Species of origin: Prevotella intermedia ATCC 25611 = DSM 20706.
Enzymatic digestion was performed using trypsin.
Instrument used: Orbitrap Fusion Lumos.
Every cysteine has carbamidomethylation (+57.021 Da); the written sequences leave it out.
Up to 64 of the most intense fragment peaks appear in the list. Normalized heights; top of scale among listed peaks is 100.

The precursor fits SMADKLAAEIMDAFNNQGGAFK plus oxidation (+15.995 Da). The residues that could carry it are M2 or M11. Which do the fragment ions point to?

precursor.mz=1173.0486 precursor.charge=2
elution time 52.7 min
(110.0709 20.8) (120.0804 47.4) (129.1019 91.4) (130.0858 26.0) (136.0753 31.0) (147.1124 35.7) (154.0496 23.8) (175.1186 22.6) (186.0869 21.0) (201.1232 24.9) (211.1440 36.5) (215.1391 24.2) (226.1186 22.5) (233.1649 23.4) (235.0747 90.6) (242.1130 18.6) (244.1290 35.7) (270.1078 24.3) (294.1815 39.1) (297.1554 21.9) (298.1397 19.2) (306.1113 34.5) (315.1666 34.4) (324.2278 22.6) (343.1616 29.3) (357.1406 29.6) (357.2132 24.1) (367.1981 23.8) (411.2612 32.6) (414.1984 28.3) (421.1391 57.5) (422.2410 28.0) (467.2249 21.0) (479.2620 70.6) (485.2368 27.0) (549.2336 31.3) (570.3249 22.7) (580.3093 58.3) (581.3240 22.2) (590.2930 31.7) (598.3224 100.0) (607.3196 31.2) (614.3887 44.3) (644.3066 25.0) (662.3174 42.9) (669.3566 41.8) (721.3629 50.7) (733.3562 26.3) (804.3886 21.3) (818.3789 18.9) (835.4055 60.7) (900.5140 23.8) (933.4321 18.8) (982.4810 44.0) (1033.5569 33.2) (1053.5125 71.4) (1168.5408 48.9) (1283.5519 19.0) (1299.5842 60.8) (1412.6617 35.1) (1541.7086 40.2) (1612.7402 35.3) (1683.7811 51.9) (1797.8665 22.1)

Localization to M2 is in line with b2 at 235.0747, b4 at 421.1391 and y12 at 1299.5842; localization to M11 is not. The site is M2: SM[Oxidation]ADKLAAEIMDAFNNQGGAFK.

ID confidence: 0.99
Identified fragments: 598.3224 is b6-CH4SO, 129.1019 is y1-H2O, 235.0747 is b2, 1053.5125 is y10, 479.2620 is y5, 1299.5842 is y12, 835.4055 is y8, 421.1391 is b4, 1683.7811 is y16, 721.3629 is y7, 1168.5408 is y11, 120.0804 is Imm-F, 982.4810 is y9, 662.3174 is b6, 669.3566 is b7-CH4SO, 1541.7086 is y14, 294.1815 is y2, 244.1290 is internal-DK, 147.1124 is y1, 1612.7402 is y15, 1412.6617 is y13, 306.1113 is b3, 315.1666 is internal-ADK, 590.2930 is y6-NH3, 549.2336 is b5, 607.3196 is y6, 357.1406 is b4-CH4SO, 422.2410 is y4, 485.2368 is b5-CH4SO, 733.3562 is b7, 130.0858 is y1-NH3, 644.3066 is b6-H2O, 357.2132 is internal-DKL, 804.3886 is b8, 186.0869 is internal-QG, 818.3789 is y8-NH3, 933.4321 is b9, 242.1130 is b3-CH4SO